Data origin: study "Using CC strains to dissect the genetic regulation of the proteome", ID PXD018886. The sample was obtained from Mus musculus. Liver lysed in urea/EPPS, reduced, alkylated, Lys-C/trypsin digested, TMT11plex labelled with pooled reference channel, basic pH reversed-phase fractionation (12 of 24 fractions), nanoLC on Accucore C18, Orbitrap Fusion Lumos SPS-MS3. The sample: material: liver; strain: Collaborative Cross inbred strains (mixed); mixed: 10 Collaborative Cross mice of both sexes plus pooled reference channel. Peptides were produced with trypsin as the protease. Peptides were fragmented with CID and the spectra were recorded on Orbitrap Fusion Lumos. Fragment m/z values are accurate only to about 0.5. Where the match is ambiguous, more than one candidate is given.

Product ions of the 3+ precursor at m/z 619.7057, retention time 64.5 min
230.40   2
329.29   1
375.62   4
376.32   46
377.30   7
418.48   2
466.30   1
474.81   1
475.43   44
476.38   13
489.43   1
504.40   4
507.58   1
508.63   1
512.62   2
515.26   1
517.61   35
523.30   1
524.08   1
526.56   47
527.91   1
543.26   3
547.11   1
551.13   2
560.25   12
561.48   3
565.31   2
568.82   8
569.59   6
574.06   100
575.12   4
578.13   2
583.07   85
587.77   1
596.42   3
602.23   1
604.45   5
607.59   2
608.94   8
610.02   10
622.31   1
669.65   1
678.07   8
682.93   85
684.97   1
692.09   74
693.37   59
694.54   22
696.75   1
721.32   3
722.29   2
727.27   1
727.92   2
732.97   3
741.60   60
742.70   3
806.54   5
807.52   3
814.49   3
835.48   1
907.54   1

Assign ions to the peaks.
376.32 (y1 +K[TMT6plex]); 475.43 (y2 +V); 693.37 (y4 +AF); 806.54 (y5 +I); 568.82 (y8^2 +NDT); 721.32 (b5); 526.56 (b8^2 +NDT); 583.07 (b9^2 +I); 692.09 (b11^2 +AF); 741.60 (b12^2 +V); 574.06 (b9-H2O^2); 682.93 (b11-H2O^2); 560.25 (y8-H2O^2 or y8-NH3^2); 377.30 (y1 isotope); 476.38 (y2 isotope); 694.54 (y4 isotope); 722.29 (b5 isotope); 807.52 (y5 isotope)

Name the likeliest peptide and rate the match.
[TMT6plex]-VHGVVNDTIAFVK[TMT6plex]
Confidence: near certain, 99%

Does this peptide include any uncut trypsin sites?
No.

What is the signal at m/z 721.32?
m/z: 721.32 | Ion: b5 | Description: the first 5 residues (VHGVV), charge 1+

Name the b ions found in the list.
b5, b8, b9, b11 and b12.